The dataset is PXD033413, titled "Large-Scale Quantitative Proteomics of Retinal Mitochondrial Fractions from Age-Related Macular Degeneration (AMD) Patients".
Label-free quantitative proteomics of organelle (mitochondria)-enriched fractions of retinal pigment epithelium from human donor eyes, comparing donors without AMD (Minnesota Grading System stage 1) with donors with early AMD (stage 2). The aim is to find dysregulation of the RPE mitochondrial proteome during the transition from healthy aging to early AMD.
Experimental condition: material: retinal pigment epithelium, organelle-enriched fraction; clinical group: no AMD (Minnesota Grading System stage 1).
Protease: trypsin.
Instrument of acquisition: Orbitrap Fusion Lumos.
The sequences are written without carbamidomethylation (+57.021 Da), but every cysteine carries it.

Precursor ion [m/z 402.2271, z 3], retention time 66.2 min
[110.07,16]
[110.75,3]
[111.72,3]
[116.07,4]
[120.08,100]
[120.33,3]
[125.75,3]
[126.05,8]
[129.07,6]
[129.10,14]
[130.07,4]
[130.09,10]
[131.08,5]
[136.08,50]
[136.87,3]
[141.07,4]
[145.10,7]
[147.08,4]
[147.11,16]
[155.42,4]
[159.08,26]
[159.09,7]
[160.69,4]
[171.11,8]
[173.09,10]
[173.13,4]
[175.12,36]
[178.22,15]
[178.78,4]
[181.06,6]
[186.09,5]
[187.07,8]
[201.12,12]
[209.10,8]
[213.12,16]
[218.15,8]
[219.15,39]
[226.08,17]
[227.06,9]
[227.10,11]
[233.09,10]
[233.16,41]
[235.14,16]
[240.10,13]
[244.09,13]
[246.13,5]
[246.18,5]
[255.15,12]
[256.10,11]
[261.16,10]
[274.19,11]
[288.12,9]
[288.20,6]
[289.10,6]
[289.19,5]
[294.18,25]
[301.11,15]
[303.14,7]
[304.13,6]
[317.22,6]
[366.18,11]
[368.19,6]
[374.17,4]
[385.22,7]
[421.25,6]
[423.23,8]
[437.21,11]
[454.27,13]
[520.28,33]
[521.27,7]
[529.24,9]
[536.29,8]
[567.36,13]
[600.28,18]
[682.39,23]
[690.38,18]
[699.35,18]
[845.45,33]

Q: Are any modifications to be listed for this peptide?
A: No, none to report.

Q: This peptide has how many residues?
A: 10 residues.

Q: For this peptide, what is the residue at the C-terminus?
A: It is lysine (K).

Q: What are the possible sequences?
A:
* LFVYDLHAVK - near certain

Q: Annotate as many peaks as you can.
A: Imm-H = 110.07, Imm-F = 120.08, y1-H2O = 129.10, y1-NH3 = 130.09, Imm-Y = 136.08, y1 = 147.11, a2 = 233.16, y2 = 246.18, b2 = 261.16, y3 = 317.22, DLH internal = 366.18, LHAV internal = 421.25, y7^2 = 423.23, DLHA internal = 437.21, y4 = 454.27, YDLH internal = 529.24, y5 = 567.36, y6 = 682.39, y7 = 845.45

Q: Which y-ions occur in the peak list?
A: y1, y2, y3, y4, y5, y6 and y7.